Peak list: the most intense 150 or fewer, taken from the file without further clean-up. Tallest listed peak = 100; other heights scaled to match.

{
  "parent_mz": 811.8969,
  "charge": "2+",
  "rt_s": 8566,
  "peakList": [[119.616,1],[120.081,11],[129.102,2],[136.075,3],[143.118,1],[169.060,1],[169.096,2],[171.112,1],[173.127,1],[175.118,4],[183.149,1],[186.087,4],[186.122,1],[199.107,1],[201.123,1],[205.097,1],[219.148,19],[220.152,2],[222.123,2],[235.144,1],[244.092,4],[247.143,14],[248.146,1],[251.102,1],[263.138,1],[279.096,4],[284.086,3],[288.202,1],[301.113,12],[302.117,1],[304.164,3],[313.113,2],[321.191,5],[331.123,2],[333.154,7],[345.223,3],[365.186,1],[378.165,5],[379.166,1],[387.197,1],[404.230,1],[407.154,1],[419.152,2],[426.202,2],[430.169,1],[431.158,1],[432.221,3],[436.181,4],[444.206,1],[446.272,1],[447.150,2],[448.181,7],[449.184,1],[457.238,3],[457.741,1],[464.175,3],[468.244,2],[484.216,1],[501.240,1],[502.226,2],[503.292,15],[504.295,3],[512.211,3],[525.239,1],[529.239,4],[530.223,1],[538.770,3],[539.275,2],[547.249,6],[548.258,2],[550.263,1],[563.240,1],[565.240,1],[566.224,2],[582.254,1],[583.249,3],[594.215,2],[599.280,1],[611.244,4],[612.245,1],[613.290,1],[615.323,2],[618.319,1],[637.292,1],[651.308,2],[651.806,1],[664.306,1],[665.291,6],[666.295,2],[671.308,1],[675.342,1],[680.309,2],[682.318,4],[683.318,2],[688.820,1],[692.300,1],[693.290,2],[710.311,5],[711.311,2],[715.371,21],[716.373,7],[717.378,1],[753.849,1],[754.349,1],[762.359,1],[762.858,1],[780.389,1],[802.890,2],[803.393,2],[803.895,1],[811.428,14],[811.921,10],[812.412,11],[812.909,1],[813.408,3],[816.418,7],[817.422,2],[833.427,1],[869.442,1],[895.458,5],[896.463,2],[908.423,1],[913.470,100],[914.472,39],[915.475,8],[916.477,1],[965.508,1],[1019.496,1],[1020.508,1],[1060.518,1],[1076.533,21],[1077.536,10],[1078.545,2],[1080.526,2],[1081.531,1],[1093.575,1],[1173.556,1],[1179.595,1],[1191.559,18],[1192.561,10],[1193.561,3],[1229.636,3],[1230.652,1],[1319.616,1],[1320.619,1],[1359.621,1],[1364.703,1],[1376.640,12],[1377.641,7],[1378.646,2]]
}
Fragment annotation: 175.118 -> y1 +R, 288.202 -> y2 +I, 345.223 -> y3 +G, 446.272 -> y4 +T, 503.292 -> y5 +G, 618.319 -> y6 +D, 715.371 -> y7 +P, 816.418 -> y8 +T, 913.470 -> y9 +P, 457.238 -> y9++, 1076.533 -> y10 +Y, 538.770 -> y10++, 1191.559 -> y11 +D, 1319.616 -> y12 +Q, 1376.640 -> y13 +G, 688.820 -> y13++, 762.359 -> y14++ +F, 247.143 -> b2 +VF, 304.164 -> b3 +G, 432.221 -> b4 +Q, 547.249 -> b5 +D, 710.311 -> b6 +Y, 895.458 -> y9-H2O, 1173.556 -> y11-H2O, 651.308 -> y12-H2O++, 1359.621 -> y13-NH3, 680.309 -> y13-NH3++, 753.849 -> y14-NH3++, 529.239 -> b5-H2O, 530.223 -> b5-NH3, 692.300 -> b6-H2O, 693.290 -> b6-NH3, 219.148 -> a2, 404.230 -> a4, 682.318 -> a6, 802.890 -> parent-H2O++, 143.118 -> internal-GI-CO, 171.112 -> internal-GI, 186.087 -> internal-GQ, 199.107 -> internal-PT, 205.097 -> internal-FG, 244.092 -> internal-QD, 251.102 -> internal-DY-CO, 279.096 -> internal-DY, 301.113 -> internal-GQD, 331.123 -> internal-DGTG, 333.154 -> internal-FGQ, 407.154 -> internal-QDY, 448.181 -> internal-FGQD, 464.175 -> internal-GQDY, 120.081 -> Imm-F, 136.075 -> Imm-Y, 220.152 -> a2 isotope, 248.146 -> b2 isotope, 302.117 -> internal-GQD isotope, 449.184 -> internal-FGQD isotope, 457.741 -> y9++ isotope, 504.295 -> y5 isotope, 539.275 -> y10++ isotope, 651.806 -> y12-H2O++ isotope, 683.318 -> a6 isotope, 711.311 -> b6 isotope, 716.373 -> y7 isotope, 717.378 -> y7 2nd isotope, 754.349 -> y14-NH3++ isotope, 762.858 -> y14++ isotope, 803.393 -> parent-H2O++ isotope, 803.895 -> parent-H2O++ 2nd isotope, 817.422 -> y8 isotope, 896.463 -> y9-H2O isotope, 914.472 -> y9 isotope, 915.475 -> y9 2nd isotope, 916.477 -> y9 3rd isotope, 1077.536 -> y10 isotope, 1078.545 -> y10 2nd isotope, 1192.561 -> y11 isotope, 1193.561 -> y11 2nd isotope, 1320.619 -> y12 isotope, 1377.641 -> y13 isotope, 1378.646 -> y13 2nd isotope
Best match: VFGQDYPTPDGTGIR (99%)
Calculated monoisotopic mass: 1621.7736 Da; Precursor mass error: +3.5 ppm; Bonds covered: 14 of 14; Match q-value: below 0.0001; Observed mass: 1621.779 Da

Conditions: The sample: organism: Synechococcus; treatment: cyanophage infection. Proteins were digested with trypsin. The instrument in this experiment was Q Exactive; ions were fragmented by HCD.